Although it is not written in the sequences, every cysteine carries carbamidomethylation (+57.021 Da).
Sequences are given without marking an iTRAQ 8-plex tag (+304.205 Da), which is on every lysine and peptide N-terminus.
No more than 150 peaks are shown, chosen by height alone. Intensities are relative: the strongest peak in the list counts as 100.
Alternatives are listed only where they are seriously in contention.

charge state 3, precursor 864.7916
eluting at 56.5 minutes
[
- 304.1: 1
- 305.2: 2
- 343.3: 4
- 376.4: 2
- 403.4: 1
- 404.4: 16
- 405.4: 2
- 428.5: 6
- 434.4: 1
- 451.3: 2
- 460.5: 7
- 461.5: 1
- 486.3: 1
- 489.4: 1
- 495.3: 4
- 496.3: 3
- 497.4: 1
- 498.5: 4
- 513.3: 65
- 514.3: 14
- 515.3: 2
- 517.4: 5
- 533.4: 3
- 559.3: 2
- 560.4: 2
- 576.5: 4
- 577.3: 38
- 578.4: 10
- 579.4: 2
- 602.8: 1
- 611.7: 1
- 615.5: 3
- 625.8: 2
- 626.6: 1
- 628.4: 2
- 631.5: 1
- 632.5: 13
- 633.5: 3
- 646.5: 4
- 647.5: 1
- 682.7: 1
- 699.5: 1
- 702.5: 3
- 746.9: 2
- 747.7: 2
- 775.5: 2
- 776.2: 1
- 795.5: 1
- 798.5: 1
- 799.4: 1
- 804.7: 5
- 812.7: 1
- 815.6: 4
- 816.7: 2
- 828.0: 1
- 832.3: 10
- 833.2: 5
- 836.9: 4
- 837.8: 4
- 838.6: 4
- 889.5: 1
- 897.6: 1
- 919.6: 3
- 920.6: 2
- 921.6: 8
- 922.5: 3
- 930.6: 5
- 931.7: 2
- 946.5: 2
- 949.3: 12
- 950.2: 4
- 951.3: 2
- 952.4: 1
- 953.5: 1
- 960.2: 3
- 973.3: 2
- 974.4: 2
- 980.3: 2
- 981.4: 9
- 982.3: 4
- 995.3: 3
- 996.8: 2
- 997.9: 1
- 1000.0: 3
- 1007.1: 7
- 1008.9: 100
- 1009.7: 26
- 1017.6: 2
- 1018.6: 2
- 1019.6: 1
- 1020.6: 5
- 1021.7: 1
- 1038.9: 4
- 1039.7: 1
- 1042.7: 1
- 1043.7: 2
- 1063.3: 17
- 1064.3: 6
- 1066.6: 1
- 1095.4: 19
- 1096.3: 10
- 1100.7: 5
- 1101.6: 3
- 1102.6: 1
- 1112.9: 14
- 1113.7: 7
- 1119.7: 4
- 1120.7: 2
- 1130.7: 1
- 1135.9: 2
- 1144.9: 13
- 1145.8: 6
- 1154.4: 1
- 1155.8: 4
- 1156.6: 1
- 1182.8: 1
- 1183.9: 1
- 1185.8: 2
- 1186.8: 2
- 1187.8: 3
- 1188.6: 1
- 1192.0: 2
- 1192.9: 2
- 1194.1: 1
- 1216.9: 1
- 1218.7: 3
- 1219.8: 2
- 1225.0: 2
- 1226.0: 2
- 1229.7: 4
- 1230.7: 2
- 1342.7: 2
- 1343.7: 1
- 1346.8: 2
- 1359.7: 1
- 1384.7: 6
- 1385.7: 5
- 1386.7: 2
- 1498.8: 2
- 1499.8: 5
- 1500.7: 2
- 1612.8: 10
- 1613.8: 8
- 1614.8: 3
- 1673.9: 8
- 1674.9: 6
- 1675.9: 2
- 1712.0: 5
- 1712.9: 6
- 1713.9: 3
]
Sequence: VIDSSDVVVQVLDARDPM[+15.9949]GTR - high, 99%
Formula: C102[13C]7H186N31[15N]O38S | Explained intensity: 36%
Peak labels: 376.4 a1 | 404.4 b1 | 405.4 b1 iso1 | 517.4 b2 | 577.3 y5 | 578.4 y5 iso1 | 632.5 b3 | 633.5 b3 iso1 | 919.6 y8 | 920.6 y8 iso1 | 921.6 b6 | 922.5 b6 iso1 | 981.4 y18²⁺ | 1008.9 b16²⁺ | 1020.6 b7 | 1021.7 b7 iso1 | 1095.4 y20²⁺ | 1119.7 b8 | 1120.7 b8 iso1 | 1218.7 b9 | 1219.8 b9 iso1 | 1229.7 y11-NH3 | 1230.7 y11-NH3 iso1 | 1673.9 b13 | 1674.9 b13 iso1

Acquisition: The sample was sourced from Rattus rattus. Recorded for this sample: material: INS-1E insulinoma cells; strain: INS-1E. Proteins were proteolysed with trypsin. Which instrument and fragmentation? LTQ Orbitrap Velos and CID. Expect fragment mass errors of up to 0.5 m/z.